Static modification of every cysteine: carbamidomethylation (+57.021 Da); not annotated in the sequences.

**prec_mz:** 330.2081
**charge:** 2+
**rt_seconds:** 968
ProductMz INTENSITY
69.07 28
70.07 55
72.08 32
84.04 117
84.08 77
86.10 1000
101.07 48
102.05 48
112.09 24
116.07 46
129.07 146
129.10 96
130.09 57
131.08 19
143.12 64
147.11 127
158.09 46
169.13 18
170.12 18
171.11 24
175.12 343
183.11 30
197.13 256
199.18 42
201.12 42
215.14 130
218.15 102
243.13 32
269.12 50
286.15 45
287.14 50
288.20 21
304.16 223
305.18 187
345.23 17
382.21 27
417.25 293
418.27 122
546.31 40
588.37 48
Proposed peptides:
  AGIISAK	0.99
Monoisotopic mass: 658.4014 Da | Precursor mass error: +0.4 ppm | Intensity explained: 51% | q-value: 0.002 | Protein's organism: Toxoplasma gondii | Precursor neutral mass: 658.402 Da
Explained peaks: y(1) +K 147.11 | y(2) +A 218.15 | y(3) +S 305.18 | y(4) +I 418.27 | y(6) +GI 588.37 | b(2) +AG 129.07 | y(1)-H2O 129.10 | y(1)-NH3 130.09 | y(2)-NH3 201.12 | a(2) 101.07 | internal-GI-CO 143.12 | internal-GI 171.11 | immonium K-NH3 84.08 | immonium L/I 86.10

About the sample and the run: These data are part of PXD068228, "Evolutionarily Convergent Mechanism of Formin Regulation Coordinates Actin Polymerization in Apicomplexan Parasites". The sample was taken from Toxoplasma gondii ME49. Sample details: strain: ME49; extract: in-gel tryptic digest. Peptides were generated by digestion with trypsin. The mass spectrometer was Orbitrap Eclipse.